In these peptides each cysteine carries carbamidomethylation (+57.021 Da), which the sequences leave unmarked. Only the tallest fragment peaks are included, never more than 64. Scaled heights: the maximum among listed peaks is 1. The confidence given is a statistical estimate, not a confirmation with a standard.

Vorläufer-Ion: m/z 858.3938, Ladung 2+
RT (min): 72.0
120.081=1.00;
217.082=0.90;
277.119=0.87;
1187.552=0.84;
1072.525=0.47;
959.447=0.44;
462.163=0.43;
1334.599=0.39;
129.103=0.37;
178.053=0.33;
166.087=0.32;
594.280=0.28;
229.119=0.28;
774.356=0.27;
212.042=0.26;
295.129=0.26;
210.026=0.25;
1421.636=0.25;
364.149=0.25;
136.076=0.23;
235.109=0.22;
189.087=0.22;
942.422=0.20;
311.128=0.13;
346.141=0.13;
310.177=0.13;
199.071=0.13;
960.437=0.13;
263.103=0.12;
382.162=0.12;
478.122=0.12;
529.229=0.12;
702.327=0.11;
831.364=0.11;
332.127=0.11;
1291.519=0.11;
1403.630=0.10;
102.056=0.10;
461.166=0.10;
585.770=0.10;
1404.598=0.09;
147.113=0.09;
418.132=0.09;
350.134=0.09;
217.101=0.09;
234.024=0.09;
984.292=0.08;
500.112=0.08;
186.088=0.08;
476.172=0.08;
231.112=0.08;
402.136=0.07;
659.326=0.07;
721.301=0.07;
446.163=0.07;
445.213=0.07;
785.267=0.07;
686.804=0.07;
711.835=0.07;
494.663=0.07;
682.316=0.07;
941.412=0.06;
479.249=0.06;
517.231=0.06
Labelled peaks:
ion	m/z
immonium E	102.056
immonium F	120.081
y(1)	166.087
internal GQ	186.088
internal DT-28	189.087
internal DT-18	199.071
internal DT	217.082
internal LD	229.119
internal FS	235.109
internal DF	263.103
y(2)-18	277.119
y(2)	295.129
internal DFS	350.134
y(3)-18	364.149
y(3)	382.162
y(4)	529.229
b(11)-17^2	585.770
b(11)^2	594.280
b(6)	659.326
b(13)-18^2	702.327
b(7)	774.356
y(8)	942.422
b(9)	959.447
b(10)	1072.525
b(11)	1187.552
b(12)	1334.599
b(13)-18	1403.630
b(13)	1421.636
Interpretation: KLDTNSDGQLDFSEF
Confidence: 99%
Molecular formula: C74H110N18O29 | Theoretical neutral mass: 1714.7686 Da | Explained intensity: 66% | Bonds covered: 8 of 14 | Source protein: Protein S100-A11 (S100A11, P31949) | Protein's organism: Homo sapiens | Precursor neutral mass: 1714.773 Da

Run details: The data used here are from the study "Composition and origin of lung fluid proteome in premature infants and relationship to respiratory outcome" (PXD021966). The sample was sourced from Homo sapiens. Sample details: material: tracheal aspirate; clinical group: intubated premature infant with lung injury. Proteolysis: trypsin. For these measurements the instrument was Q Exactive and fragmentation was done by HCD.